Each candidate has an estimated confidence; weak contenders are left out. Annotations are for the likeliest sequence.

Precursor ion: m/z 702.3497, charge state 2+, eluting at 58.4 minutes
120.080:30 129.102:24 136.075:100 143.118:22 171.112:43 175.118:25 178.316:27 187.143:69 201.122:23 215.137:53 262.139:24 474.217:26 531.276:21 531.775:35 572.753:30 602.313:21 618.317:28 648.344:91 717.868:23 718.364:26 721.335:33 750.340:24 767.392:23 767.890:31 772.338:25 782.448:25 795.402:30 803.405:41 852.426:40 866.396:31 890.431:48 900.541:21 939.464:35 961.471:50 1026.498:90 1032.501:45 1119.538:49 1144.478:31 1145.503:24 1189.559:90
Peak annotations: 120.08 imm. F, 136.08 imm. Y, 175.12 y1, 187.14 a2, 215.14 b2, 648.34 y6, 795.40 y7, 852.43 y8, 939.46 y9, 1026.50 y10, 1189.56 y11
Ranked matches: {"TLYSSGFPVGGYR": "secure"}
PTMs: none | Elemental formula: C65H94N16O19 | Mass error: -2.3 ppm | Backbone bonds with an ion: 7 of 12 | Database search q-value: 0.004 | Precursor neutral mass: 1402.685 Da

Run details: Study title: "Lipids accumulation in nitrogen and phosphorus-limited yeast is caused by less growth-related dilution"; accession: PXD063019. Species in the dataset: Yarrowia lipolytica and Rhodotorula toruloides. Sample details: strain: IFO0880; material: cells; method: label-free data-dependent acquisition, Orbitrap Fusion Lumos. The proteins were cleaved with trypsin. How were the ions fragmented? By HCD.